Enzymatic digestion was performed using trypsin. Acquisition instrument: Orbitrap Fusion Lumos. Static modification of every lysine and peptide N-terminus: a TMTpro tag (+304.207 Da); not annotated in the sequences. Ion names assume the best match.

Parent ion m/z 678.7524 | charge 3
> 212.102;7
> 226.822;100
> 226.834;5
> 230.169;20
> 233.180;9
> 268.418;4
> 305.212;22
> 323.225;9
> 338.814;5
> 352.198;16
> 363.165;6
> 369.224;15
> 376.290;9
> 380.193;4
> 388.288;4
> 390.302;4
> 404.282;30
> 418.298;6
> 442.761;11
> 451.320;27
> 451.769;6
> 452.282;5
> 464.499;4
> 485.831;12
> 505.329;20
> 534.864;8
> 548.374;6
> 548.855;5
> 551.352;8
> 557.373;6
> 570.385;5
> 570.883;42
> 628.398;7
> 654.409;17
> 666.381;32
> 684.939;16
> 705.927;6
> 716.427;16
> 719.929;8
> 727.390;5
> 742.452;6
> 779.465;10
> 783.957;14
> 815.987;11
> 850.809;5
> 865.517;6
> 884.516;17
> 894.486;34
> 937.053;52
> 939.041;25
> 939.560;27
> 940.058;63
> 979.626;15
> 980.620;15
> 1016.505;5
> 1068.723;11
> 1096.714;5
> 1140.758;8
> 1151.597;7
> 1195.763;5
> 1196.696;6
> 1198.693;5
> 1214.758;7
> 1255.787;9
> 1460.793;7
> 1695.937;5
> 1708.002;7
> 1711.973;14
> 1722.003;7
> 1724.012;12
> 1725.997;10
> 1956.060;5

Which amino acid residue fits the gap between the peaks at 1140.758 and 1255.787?
The spacing of 115.029 matches asparagine (N) with deamidation, whose residue mass is 115.027.

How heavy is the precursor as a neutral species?
The calculation (m/z − 1.00728) × 3 returns 2033.235 Da.

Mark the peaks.
305.212 -> tag ion, 376.290 -> a1, 404.282 -> b1, 451.320 -> y1, 485.831 -> y3^2, 551.352 -> b2, 570.883 -> y5^2, 628.398 -> y6^2, 666.381 -> b3, 684.939 -> y7^2, 742.452 -> y8^2, 779.465 -> b4, 783.957 -> b9-NH3^2, 815.987 -> y9^2, 894.486 -> b5, 1140.758 -> y5, 1255.787 -> y6

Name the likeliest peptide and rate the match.
VFDLN[+0.9840]GISKK [99%]

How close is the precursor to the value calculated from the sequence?
Calculated m/z: 678.7520; error: +0.5 ppm.

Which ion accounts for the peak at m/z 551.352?
Peak m/z 551.352 -> b2: the first 2 residues (VF), charge 1+.

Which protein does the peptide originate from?
Putative secreted protein (Bd0993, Q6MP71), residues 178 to 187.